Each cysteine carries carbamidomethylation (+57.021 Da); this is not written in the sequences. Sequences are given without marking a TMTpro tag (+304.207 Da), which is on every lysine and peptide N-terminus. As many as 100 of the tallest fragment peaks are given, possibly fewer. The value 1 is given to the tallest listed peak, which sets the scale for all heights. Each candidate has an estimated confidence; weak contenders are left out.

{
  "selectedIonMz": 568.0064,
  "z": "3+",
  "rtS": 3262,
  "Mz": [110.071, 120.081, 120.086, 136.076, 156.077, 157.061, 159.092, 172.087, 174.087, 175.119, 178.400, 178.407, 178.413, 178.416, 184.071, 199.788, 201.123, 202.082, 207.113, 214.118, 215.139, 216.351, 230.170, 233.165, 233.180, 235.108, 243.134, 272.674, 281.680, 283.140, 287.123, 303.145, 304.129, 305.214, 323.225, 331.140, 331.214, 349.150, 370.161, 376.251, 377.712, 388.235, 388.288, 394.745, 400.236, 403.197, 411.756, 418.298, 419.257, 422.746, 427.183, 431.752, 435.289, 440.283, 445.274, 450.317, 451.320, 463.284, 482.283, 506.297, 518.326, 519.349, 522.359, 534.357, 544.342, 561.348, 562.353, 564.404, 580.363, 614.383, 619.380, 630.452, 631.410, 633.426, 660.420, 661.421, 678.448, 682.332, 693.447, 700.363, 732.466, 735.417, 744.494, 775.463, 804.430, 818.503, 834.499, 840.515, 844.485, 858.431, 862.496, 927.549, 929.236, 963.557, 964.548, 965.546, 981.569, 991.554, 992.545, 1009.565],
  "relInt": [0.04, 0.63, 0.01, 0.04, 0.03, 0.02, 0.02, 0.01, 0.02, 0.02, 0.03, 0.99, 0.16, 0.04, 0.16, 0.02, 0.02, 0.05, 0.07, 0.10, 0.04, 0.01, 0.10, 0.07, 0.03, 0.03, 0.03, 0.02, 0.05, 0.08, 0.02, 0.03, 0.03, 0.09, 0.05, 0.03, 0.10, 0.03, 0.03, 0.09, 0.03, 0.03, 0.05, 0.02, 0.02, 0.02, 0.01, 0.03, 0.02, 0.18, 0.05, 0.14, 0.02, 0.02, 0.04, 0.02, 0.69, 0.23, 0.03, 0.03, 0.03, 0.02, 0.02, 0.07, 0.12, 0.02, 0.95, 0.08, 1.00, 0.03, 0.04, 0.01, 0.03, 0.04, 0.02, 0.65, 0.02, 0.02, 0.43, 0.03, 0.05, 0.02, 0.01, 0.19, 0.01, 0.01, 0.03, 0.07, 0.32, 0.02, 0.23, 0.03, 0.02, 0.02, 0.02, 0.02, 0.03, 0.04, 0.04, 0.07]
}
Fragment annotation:
- 451.320: y1 +K
- 580.363: y2 +E
- 693.447: y3 +I
- 840.515: y4 +F
- 927.549: y5 +S
- 376.251: b1 +A
- 463.284: b2 +S
- 562.353: b3 +V
- 661.421: b4 +V
- 775.463: b5 +N
- 862.496: b6 +S
- 1009.565: b7 +F
- 281.680: y2-H2O^2
- 411.756: y4-H2O^2
- 445.274: b2-H2O
- 544.342: b3-H2O
- 844.485: b6-H2O
- 991.554: b7-H2O
- 992.545: b7-NH3
- 435.289: a2
- 534.357: a3
- 633.426: a4
- 834.499: a6
- 981.569: a7
- 174.087: internal-NS-CO
- 184.071: internal-NS-H2O
- 202.082: internal-NS
- 207.113: internal-SF-CO
- 214.118: internal-VN
- 215.139: internal-IE-CO
- 235.108: internal-SF
- 243.134: internal-IE
- 331.140: internal-NSF-H2O
- 349.150: internal-NSF
- 120.081: Imm-F
- 305.214: whole tag
First choice: ASVVNSFIEK
How sure: 0.99
Elemental formula: C65[13C]14H130N14[15N]4O22
Precursor error: +0.9 ppm
Intensity explained: 67%
Bond coverage: 9 of 9
Species: Homo sapiens
Specificity: one end was not made by the enzyme

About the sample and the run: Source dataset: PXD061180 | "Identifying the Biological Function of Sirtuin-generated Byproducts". The sample is from Homo sapiens. Sample conditions: strain: HCT116; material: cell lysate; extract: soluble fraction after 48-58 °C heat gradient; multiplexed treatments: water control, O-acetyl-ADP-ribose, ADP-ribose, nicotinamide, NAD, AMP (1 mM each). Digested with trypsin. Tandem mass spectra were obtained on Orbitrap Fusion Lumos by means of HCD fragmentation.